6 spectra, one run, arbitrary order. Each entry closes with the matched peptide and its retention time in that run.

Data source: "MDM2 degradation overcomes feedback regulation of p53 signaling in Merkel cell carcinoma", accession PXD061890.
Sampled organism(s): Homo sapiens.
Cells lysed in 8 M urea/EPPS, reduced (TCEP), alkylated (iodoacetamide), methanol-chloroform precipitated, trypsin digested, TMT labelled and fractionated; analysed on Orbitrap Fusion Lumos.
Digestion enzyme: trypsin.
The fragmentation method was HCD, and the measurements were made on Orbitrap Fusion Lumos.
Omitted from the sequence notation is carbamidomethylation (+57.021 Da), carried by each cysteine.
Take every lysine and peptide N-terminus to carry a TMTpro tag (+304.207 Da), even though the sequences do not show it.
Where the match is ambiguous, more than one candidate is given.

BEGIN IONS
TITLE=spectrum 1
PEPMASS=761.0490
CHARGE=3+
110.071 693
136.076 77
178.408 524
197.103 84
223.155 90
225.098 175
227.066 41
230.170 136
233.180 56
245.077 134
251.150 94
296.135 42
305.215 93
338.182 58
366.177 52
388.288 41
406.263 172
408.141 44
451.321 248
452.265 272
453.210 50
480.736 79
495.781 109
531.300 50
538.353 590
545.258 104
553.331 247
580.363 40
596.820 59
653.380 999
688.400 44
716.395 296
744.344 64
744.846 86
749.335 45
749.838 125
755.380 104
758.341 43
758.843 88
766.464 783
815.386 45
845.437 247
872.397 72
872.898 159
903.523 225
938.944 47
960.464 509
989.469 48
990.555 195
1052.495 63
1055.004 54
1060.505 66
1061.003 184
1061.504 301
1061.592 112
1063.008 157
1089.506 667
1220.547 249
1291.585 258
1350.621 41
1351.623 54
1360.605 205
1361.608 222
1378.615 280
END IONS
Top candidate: TFYEDEMASHLDSK (confidence 0.99)
Peak identities:
ion	m/z
y3	653.380
y4	766.464
imm H	110.071
b6	1089.506
y2	538.353
b5	960.464
b3	716.395
b9	1378.615
y5(2+)	452.265
b8	1291.585
b7	1220.547
y1	451.321
b2	553.331
b4	845.437
y5	903.523
b9-H2O isotope	1361.608
b9-H2O	1360.605
y6	990.555
internal SH	225.098
b1	406.263
internal ED	245.077
y7	1061.592
y6(2+)	495.781
parent-NH3(3+)	755.380
internal HL	251.150
tag ion	305.215
internal HL-CO	223.155
internal SH-CO	197.103
imm Y	136.076
b12(2+)	872.397
y8(2+)	596.820
internal SHL	338.182
a9 isotope	1351.623
internal HLD	366.177
y7(2+)	531.300
internal SHLD	453.210
b10-H2O(2+)	749.335
a3	688.400
internal YED	408.141
b10(2+)	758.341
internal ASH	296.135
internal ED-H2O	227.066
a9	1350.621
Elution time: 41.7 minutes

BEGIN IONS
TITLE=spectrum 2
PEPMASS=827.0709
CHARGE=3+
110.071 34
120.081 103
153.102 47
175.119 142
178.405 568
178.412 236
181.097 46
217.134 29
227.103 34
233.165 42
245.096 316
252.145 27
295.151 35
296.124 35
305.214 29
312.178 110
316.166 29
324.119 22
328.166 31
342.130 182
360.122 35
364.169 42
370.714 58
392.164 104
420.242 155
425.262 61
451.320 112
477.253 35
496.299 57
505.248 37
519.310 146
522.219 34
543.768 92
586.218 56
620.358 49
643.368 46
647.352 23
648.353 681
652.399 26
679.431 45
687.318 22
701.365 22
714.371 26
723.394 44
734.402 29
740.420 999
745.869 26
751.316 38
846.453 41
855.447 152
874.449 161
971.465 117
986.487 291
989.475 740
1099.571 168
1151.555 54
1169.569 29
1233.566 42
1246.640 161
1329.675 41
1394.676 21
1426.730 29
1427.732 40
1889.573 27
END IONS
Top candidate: DVEPEDPM(+15.99)FLMDPFAIHR (confidence 0.99)
Peak identities:
ion	m/z
y6	740.420
b6	989.475
b3	648.353
internal PM(+15.99)	245.096
y8	986.487
internal PED	342.130
y9	1099.571
y10	1246.640
b5	874.449
b1	420.242
y7	855.447
b2	519.310
y1	175.119
b6-H2O	971.465
y2	312.178
internal PM(+15.99)F	392.164
imm F	120.081
y3	425.262
y6(2+)	370.714
y4	496.299
internal PEDPM(+15.99)	586.218
a3	620.358
y5	643.368
y6-NH3	723.394
b8	1233.566
y11-CH4SO	1329.675
a5	846.453
y12-CH4SO isotope	1427.732
internal PM(+15.99)FLMD	751.316
internal PM(+15.99)FL	505.248
internal DPM(+15.99)	360.122
y2-NH3	295.151
internal EP	227.103
imm H	110.071
y12-CH4SO	1426.730
tag ion	305.214
b8-CH4SO	1169.569
internal PFA	316.166
y12(2+)	745.869
internal PED-H2O	324.119
Elution time: 82.1 minutes

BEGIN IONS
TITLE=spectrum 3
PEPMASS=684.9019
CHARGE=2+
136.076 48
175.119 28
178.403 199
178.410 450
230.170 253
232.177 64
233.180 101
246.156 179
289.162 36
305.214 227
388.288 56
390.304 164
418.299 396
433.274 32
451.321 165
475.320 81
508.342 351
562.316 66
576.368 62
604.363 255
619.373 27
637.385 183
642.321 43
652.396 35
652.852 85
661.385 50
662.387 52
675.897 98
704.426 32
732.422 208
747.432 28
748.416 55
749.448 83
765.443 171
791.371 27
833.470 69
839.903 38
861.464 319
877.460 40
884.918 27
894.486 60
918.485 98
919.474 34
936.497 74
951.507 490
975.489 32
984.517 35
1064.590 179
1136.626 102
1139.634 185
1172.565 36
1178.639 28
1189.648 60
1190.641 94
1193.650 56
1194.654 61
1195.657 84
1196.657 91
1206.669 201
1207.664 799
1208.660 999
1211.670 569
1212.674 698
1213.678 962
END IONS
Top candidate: LGEQEGK (confidence 0.99)
Peak identities:
ion	m/z
y6	951.507
b1	418.299
y2	508.342
b5	861.464
b3	604.363
tag ion	305.214
b4	732.422
y3	637.385
y4	765.443
y1	451.321
a1	390.304
b6	918.485
parent-H2O(2+)	675.897
b2	475.320
a5	833.470
a3	576.368
y5	894.486
y4-NH3	748.416
y5-NH3	877.460
a4	704.426
y4-H2O	747.432
y3-H2O	619.373
Elution time: 14.3 minutes

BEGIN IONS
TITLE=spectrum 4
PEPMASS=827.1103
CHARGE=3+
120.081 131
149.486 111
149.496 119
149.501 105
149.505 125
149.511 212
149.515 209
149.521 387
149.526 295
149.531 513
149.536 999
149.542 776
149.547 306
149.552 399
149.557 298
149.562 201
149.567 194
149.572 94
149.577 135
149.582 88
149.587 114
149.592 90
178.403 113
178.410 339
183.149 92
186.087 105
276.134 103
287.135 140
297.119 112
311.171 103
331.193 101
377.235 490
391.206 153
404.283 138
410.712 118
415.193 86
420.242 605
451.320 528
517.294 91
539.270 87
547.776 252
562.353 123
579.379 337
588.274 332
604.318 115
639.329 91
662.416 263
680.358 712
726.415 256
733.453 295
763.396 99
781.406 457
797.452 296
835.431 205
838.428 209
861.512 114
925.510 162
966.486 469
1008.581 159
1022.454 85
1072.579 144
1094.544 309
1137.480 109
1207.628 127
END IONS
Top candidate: DPYTGQQISLFQAM(+15.99)QK (confidence 0.99)
Peak identities:
ion	m/z
b3	680.358
b1	420.242
y1	451.320
b6	966.486
b4	781.406
y2	579.379
b7	1094.544
y4	797.452
y4-CH4SO	733.453
y3-CH4SO	662.416
y3	726.415
b5	838.428
y5	925.510
y6-CH4SO	1008.581
y6	1072.579
internal TGQ	287.135
imm F	120.081
b8	1207.628
y2-NH3	562.353
y5-CH4SO	861.512
b4-H2O	763.396
b2	517.294
internal TGQQ	415.193
Elution time: 55.4 minutes

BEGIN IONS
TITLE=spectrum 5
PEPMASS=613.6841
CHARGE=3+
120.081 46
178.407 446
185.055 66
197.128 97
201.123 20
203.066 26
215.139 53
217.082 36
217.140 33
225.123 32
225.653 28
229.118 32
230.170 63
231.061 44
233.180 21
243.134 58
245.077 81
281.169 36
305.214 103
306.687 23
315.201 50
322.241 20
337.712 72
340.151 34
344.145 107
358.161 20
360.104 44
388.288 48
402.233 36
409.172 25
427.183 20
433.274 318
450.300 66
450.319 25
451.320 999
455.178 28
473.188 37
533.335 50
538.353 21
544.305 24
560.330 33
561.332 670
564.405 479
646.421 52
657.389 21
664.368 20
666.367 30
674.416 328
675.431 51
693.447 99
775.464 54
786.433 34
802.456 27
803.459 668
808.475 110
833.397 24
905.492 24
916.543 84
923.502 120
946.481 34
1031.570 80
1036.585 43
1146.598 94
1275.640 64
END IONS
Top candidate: QQLELDDELK (confidence 0.99)
Peak identities:
ion	m/z
y1	451.320
b2	561.332
b4	803.459
y2	564.405
b3	674.416
b1	433.274
y5	923.502
y4	808.475
internal LDD	344.145
tag ion	305.214
y3	693.447
b7	1146.598
b5	916.543
internal DE	245.077
b6	1031.570
b8	1275.640
internal LE	243.134
a4	775.464
internal LE-CO	215.139
a3	646.421
y3-H2O	675.431
a2	533.335
internal DD	231.061
internal DDE	360.104
y6	1036.585
internal ELDD	473.188
internal DE-CO	217.082
b4-NH3	786.433
internal ELD-H2O	340.151
internal LE-H2O	225.123
internal LD	229.118
internal DD-CO	203.066
b2-NH3	544.305
y5-H2O	905.492
b3-NH3	657.389
internal LD-CO	201.123
internal ELD	358.161
Elution time: 44.9 minutes

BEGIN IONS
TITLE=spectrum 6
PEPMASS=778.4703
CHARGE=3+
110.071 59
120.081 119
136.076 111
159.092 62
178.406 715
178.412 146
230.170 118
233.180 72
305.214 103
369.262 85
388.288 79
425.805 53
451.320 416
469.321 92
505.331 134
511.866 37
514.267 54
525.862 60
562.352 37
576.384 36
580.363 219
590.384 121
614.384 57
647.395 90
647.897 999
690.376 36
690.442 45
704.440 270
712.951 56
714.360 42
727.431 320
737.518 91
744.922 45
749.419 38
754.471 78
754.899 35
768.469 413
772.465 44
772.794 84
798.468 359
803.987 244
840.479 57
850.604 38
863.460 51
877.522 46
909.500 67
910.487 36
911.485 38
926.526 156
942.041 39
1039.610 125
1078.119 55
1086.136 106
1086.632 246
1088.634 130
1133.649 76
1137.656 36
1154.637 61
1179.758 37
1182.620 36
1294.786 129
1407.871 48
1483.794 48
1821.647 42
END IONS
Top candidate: KISLEDIQAFEK (confidence 0.99)
Peak identities:
ion	m/z
b6(2+)	647.897
y1	451.320
b8(2+)	768.469
y4	798.468
y3	727.431
b7(2+)	704.440
b9(2+)	803.987
y2	580.363
y5	926.526
b6	1294.786
y6	1039.610
b5(2+)	590.384
imm F	120.081
tag ion	305.214
b3(2+)	469.321
b1	737.518
b1(2+)	369.262
parent-NH3(3+)	772.794
y5-NH3	909.500
y7	1154.637
b4(2+)	525.862
b2(2+)	425.805
b7	1407.871
y10	1483.794
b10(2+)	877.522
parent-H2O(3+)	772.465
b11(2+)	942.041
b2	850.604
y2-H2O	562.352
b5	1179.758
y9-NH3(2+)	690.376
Elution time: 68.9 minutes